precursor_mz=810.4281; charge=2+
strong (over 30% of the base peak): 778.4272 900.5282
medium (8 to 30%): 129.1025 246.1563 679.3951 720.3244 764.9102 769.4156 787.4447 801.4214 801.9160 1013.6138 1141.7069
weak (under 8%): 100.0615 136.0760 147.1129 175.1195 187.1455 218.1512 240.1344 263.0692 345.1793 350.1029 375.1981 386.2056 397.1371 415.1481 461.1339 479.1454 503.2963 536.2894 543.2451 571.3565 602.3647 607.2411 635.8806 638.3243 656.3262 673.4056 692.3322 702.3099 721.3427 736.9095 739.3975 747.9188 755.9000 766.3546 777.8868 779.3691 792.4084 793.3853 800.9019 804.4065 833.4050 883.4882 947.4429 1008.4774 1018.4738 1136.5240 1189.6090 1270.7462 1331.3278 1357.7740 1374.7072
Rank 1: M(+15.99)DSEKILNAVKEAR - very high
Modifications: oxidation on M1
Molecular formula: C67H118N20O24S
Mass error: +4.2 ppm
Bond coverage: 13 of 13
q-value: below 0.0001
Taxon: Methanococcus maripaludis
Observed mass: 1618.842 Da
Ions assigned: 175.1195 -> y1, 246.1563 -> y2, 375.1981 -> y3, 503.2963 -> y4, 602.3647 -> y5, 673.4056 -> y6, 787.4447 -> y7, 900.5282 -> y8, 1013.6138 -> y9, 1141.7069 -> y10, 571.3565 -> y10^2+, 1270.7462 -> y11, 635.8806 -> y11^2+, 1357.7740 -> y12, 679.3951 -> y12^2+, 736.9095 -> y13^2+, 263.0692 -> b2, 350.1029 -> b3, 479.1454 -> b4, 607.2411 -> b5, 720.3244 -> b6, 833.4050 -> b7, 947.4429 -> b8, 1374.7072 -> b12, 415.1481 -> b4-64, 461.1339 -> b4-18, 543.2451 -> b5-64, 656.3262 -> b6-64, 702.3099 -> b6-18, 769.4156 -> b7-64, 692.3322 -> a6, 778.4272 -> prec-64^2+, 801.4214 -> prec-18^2+, 801.9160 -> prec-17^2+, 345.1793 -> int. SEK

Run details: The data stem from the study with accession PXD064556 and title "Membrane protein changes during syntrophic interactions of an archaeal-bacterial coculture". The study covers Nitratidesulfovibrio vulgaris str. Hildenborough and Methanococcus maripaludis S2. Recorded for this sample: treatment: monoculture; material: whole cells; medium: CCMA medium, anaerobic, 37 °C; time: stationary phase. Peptides were generated by digestion with trypsin. Instrument used: Orbitrap Exploris 480. Fragmentation used: HCD.